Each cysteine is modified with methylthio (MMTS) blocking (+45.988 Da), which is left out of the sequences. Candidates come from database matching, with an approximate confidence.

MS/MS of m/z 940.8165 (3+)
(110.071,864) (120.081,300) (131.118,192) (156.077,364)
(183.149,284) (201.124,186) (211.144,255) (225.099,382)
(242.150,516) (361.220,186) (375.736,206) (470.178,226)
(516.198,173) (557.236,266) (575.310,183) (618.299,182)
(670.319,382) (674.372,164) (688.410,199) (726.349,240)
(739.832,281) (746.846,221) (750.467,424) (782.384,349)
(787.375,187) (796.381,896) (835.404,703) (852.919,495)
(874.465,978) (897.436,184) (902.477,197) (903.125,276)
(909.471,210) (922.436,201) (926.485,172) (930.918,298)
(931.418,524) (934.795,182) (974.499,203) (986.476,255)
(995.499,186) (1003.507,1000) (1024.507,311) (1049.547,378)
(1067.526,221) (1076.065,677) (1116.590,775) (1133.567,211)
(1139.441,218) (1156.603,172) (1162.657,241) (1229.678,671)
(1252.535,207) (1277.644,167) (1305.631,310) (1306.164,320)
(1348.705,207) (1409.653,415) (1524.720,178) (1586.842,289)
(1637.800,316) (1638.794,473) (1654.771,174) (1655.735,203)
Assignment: LPGTWDPTTHQGGSGVLLEGELVDVSR, probability 0.99
PTMs: none | Calculated monoisotopic mass: 2819.4090 Da | Mass error: +6.6 ppm | Share of listed intensity explained: 46% | Taxon: Rattus norvegicus | Order taken from the database: L1-P2, G3-W5, P7-T9, H10-Q11, G12-G15, G20-L22, V23-D24, V25-R27
Interpreted peaks:
  110.071 Imm-H
  183.149 a2
  211.144 b2
  361.220 y3
  557.236 int(PGTWD)
  575.310 y5
  670.319 b6
  746.846 b15++
  787.375 b16-H2O++
  796.381 b16++
  852.919 b17++
  874.465 y8
  909.471 b18++
  926.485 y18++
  986.476 y9-NH3
  1003.507 y9
  1076.065 y21++
  1116.590 y10
  1133.567 y22++
  1229.678 y11
  1305.631 y25++
  1586.842 y16

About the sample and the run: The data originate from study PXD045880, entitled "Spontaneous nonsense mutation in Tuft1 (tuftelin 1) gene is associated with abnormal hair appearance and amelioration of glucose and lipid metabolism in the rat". The sample comes from Rattus norvegicus. Recorded for this sample: strain: BXH6 recombinant inbred; material: liver; genotype: Tuft1 nonsense mutant. The peptides come from proteins digested with trypsin. Precursors were fragmented using HCD; instrument: Orbitrap Exploris 480.